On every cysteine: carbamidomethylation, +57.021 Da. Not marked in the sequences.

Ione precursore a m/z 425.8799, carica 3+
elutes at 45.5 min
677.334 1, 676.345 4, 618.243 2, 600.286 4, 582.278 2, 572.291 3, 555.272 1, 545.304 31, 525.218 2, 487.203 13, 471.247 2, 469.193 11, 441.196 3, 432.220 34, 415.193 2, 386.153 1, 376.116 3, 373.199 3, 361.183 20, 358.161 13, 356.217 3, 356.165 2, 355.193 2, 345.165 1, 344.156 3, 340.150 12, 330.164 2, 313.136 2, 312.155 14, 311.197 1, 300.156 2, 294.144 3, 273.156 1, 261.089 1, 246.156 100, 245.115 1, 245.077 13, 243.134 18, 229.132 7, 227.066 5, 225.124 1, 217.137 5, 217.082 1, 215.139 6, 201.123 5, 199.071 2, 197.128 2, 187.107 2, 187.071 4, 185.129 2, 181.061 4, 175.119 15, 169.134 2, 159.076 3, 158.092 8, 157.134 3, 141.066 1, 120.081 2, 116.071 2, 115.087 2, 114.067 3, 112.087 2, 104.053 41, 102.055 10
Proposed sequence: EDIELMLADAR
Confidence in the match: firm
Next best: none
Modified residues: none; Molecular formula: C53H90N14O20S; Calculated monoisotopic mass: 1274.6177 Da; Precursor error: +0.2 ppm; Share of listed intensity explained: 84%; Bond coverage: 9 of 10; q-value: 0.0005
Matched peaks: y1 +R = 175.119, y2 +A = 246.156, y3 +D = 361.183, y4 +A = 432.220, y5 +L = 545.304, y5 2+ = 273.156, y6 +M = 676.345, b2 +ED = 245.077, b3 +I = 358.161, b4 +E = 487.203, b5 +L = 600.286, y1-NH3 = 158.092, y2-NH3 = 229.132, y3-NH3 = 344.156, y4-NH3 = 415.193, b2-H2O = 227.066, b3-H2O = 340.150, b4-H2O = 469.193, b5-H2O = 582.278, a1 = 102.055, a2 = 217.082, a3 = 330.164, a5 = 572.291, internal LA-CO = 157.134, internal AD-CO = 159.076, internal LA = 185.129, internal AD = 187.071, internal IE-CO = 215.139, internal IE-H2O = 225.124, internal IE = 243.134, internal LAD = 300.156, internal IEL = 356.217, internal DIEL = 471.247, imm. M = 104.053, imm. R-NH3 = 112.087

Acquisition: Digestion enzyme: trypsin. Precursors were fragmented using HCD; instrument: Q Exactive HF.